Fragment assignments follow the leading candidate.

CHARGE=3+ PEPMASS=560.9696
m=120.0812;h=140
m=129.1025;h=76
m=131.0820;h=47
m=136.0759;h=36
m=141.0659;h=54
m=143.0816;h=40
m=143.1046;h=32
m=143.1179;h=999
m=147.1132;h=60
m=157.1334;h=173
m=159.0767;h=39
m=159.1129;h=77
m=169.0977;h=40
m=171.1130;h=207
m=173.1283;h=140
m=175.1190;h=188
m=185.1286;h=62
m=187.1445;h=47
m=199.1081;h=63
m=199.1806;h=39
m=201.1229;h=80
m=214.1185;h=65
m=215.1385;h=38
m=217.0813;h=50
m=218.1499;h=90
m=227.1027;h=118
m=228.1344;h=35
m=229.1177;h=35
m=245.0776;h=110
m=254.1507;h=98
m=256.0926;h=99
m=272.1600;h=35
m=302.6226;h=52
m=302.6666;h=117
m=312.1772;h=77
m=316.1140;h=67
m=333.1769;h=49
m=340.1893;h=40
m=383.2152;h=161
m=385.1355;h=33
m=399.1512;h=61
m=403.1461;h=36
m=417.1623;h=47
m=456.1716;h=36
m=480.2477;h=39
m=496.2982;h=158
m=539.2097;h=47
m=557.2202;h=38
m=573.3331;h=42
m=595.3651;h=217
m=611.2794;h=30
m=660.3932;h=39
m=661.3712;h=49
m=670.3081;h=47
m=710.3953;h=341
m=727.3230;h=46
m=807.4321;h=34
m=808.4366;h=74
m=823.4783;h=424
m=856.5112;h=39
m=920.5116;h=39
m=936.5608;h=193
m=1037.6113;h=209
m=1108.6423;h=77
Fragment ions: 175.1190 y1 +R; 312.1772 y2 +H; 383.2152 y3 +A; 496.2982 y4 +L; 595.3651 y5 +V; 710.3953 y6 +D; 823.4783 y7 +I; 936.5608 y8 +I; 1037.6113 y9 +T; 1108.6423 y10 +A; 171.1130 b2 +GL; 228.1344 b3 +G; 727.3230 b8-18; 143.1179 a2; 131.0820 internal-GT-28; 141.0659 internal-GT-18; 157.1334 internal-LA-28; 159.0767 internal-GT; 185.1286 internal-LA; 187.1445 internal-TI-28; 201.1229 internal-ID-28; 215.1385 internal-TI; 217.0813 internal-TD; 229.1177 internal-ID; 245.0776 internal-DE; 254.1507 internal-LGT-18; 272.1600 internal-LGT; 316.1140 internal-DEA; 403.1461 internal-GTDE; 417.1623 internal-TDEA
Likeliest peptide: GLGTDEATIIDVLAHR [0.99]
PTMs: none
Chemical formula: C72H121N21O25
Calculated mass: 1679.8842 Da
Mass error: +1.6 ppm
Observed mass: 1679.887 Da

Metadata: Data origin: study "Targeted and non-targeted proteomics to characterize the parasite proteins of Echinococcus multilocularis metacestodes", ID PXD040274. The sample was sourced from Echinococcus multilocularis. Experimental condition: material: metacestode vesicle tissue; method: nanoLC C18, Q Exactive, data-dependent label-free. Peptides were generated by digestion with trypsin. MS/MS fragmentation: HCD.